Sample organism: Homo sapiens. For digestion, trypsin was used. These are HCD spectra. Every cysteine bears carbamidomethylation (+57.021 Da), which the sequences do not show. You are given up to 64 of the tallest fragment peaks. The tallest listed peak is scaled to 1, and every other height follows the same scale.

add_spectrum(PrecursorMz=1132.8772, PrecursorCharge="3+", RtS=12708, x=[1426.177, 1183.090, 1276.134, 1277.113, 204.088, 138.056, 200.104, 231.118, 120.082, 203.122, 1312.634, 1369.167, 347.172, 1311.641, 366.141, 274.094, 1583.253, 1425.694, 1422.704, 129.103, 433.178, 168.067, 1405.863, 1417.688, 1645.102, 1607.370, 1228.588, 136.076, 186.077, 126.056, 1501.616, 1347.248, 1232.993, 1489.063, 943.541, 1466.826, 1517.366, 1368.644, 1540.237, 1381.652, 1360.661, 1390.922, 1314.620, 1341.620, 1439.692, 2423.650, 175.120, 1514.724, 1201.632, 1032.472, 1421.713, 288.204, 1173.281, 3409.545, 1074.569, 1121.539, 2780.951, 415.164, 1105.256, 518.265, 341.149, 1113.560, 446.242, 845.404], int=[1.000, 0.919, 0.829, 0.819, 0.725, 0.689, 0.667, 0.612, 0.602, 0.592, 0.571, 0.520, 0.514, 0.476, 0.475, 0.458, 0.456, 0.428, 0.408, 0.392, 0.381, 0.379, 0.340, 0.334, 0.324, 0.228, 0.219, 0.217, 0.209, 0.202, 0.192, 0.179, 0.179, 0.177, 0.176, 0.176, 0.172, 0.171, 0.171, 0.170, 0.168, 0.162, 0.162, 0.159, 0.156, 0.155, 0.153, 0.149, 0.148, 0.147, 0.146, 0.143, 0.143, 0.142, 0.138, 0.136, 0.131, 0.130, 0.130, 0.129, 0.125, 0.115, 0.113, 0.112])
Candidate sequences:
* MVSDINNAWGCLEQVEKGYEEWLLNEIR selected as M+1	0.50
* MVSDINN[Deamidated]AWGCLEQVEKGYEEWLLNEIR	0.35
* MVSDIN[Deamidated]NAWGCLEQVEKGYEEWLLNEIR	0.05
Protein: Alpha-actinin-1 (ACTN1, P12814); Protein positions: 360-387; Taxon: Homo sapiens; Observed mass: 3395.610 Da (M+1 peak)
Fragment assignments for the first candidate:
mz,ion
136.08,imm. Y
175.12,y1
203.12,a2
231.12,b2
288.20,y2
415.16,b4-H2O
433.18,b4
943.54,y7
1074.57,y17²⁺
1183.09,y19²⁺
1201.63,y9
1276.13,y20²⁺
1311.64,y21²⁺
1368.64,y22²⁺
1421.71,y11
1425.69,y23²⁺
1583.25,y26²⁺